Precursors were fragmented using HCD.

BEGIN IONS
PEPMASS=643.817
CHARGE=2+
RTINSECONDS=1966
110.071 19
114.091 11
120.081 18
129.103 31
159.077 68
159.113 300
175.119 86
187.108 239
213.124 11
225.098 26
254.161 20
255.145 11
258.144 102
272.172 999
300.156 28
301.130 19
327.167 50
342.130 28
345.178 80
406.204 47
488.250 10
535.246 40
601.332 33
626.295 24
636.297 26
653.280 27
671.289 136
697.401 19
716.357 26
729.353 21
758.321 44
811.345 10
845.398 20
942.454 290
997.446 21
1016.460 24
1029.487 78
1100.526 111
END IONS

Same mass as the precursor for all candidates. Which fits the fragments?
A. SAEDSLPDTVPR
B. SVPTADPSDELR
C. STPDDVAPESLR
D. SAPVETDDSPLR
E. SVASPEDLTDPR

Candidate E, SVASPEDLTDPR. Totals of matched b and y ions: 3 for A, 4 for B, 2 for C, 2 for D and 12 for E.

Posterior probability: 0.99
Peak assignments: internal-AS (159.08), a_2 (159.11), y_1 (175.12), b_2 (187.11), y_2-H2O (254.16), y_2-NH3 (255.15), b_3 (258.14), y_2 (272.17), b_4-H2O (327.17), internal-PED (342.13), b_4 (345.18), y_4 (488.25), y_5 (601.33), internal-PEDLTD (671.29), y_6 (716.36), y_7 (845.40), y_8 (942.45), b_10-H2O (997.45), y_9 (1029.49), y_10 (1100.53)